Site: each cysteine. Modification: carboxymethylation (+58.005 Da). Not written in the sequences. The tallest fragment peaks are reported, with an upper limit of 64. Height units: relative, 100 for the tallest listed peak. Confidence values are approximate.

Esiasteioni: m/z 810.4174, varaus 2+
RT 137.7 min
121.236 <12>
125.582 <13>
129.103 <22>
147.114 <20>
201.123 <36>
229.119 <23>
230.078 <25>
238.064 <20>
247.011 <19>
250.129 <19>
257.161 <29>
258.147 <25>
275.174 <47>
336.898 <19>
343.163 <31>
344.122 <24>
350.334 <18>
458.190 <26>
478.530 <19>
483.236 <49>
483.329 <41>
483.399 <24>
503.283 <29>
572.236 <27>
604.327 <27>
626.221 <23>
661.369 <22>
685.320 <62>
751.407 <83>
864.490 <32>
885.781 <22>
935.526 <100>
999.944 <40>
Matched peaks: 147.114 = y1; 275.174 = y2; 503.283 = y4; 604.327 = y5; 751.407 = y6; 864.490 = y7; 935.526 = y8; 229.119 = b2; 343.163 = b3; 458.190 = b4; 572.236 = b5; 685.320 = b6; 129.103 = y1-H2O; 257.161 = y2-H2O; 258.147 = y2-NH3; 201.123 = a2; 230.078 = int(ND); 344.122 = int(NDN)
ID: [Formyl]-SINDNIAIFTEVQK, high
Chemical formula: C71H114N18O25; Matched intensity: 65%; Bonds covered: 11 of 13; Neutral mass: 1618.820 Da; Stretches of unproven order: S1-I2, E11-V12

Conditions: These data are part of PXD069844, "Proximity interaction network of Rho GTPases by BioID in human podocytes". The sample comes from Homo sapiens. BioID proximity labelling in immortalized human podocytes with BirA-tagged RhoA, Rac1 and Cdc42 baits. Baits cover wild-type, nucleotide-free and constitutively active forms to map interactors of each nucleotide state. Conditions of this sample: material: immortalized podocytes, streptavidin pulldown; treatment: BioID bait Cdc42; genotype: wild type. Proteolysis was carried out with trypsin. Mass spectrometer: Orbitrap Fusion.